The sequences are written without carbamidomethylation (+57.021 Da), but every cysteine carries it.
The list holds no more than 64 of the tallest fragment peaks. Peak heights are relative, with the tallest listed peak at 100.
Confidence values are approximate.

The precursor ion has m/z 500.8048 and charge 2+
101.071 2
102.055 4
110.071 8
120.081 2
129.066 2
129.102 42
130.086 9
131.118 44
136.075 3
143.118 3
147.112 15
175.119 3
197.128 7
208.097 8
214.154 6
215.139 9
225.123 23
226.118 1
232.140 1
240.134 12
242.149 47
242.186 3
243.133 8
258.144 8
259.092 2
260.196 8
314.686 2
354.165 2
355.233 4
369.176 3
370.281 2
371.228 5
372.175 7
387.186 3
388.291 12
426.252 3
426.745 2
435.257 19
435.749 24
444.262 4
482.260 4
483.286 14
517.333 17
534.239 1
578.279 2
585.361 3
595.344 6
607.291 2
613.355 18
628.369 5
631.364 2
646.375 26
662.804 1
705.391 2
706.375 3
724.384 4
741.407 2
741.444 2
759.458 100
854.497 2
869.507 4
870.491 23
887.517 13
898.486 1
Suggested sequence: LQLEEKLK
Reliability: 99%
Theoretical neutral mass: 999.5964 Da
Error: -1.4 ppm
Taxon: Homo sapiens
Measured neutral mass: 999.595 Da
Order not shown by the fragments: none
Identified fragments:
| m/z | ion |
|---|---|
| 101.071 | Q immonium |
| 102.055 | E immonium |
| 129.102 | y1-H2O |
| 130.086 | y1-NH3 |
| 147.112 | y1 |
| 214.154 | a2 |
| 215.139 | int. LE-CO |
| 225.123 | b2-NH3 |
| 240.134 | int. EK-H2O |
| 242.149 | b2 |
| 242.186 | y2-H2O |
| 243.133 | int. LE |
| 258.144 | int. EK |
| 259.092 | int. EE |
| 260.196 | y2 |
| 314.686 | y5-H2O²⁺ |
| 354.165 | int. LEE-H2O |
| 355.233 | b3 |
| 369.176 | int. EEK-H2O |
| 370.281 | y3-H2O |
| 371.228 | y6-H2O²⁺ |
| 372.175 | int. LEE |
| 387.186 | int. EEK |
| 388.291 | y3 |
| 435.257 | y7-H2O²⁺ |
| 435.749 | y7-NH3²⁺ |
| 444.262 | y7²⁺ |
| 517.333 | y4 |
| 628.369 | y5-H2O |
| 646.375 | y5 |
| 724.384 | b6-NH3 |
| 741.407 | b6 |
| 741.444 | y6-H2O |
| 759.458 | y6 |
| 854.497 | b7 |
| 869.507 | y7-H2O |
| 870.491 | y7-NH3 |
| 887.517 | y7 |

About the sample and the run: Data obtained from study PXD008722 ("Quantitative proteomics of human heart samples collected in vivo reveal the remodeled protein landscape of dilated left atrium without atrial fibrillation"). The sample analysed here came from Homo sapiens. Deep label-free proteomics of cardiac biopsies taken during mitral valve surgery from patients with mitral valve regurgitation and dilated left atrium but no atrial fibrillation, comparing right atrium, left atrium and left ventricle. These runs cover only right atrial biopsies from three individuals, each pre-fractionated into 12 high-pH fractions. Experimental condition: material: right atrium biopsy; clinical group: mitral valve regurgitation; fraction: 3. Protein cleavage by trypsin. Acquisition details: instrument Q Exactive, fragmentation HCD.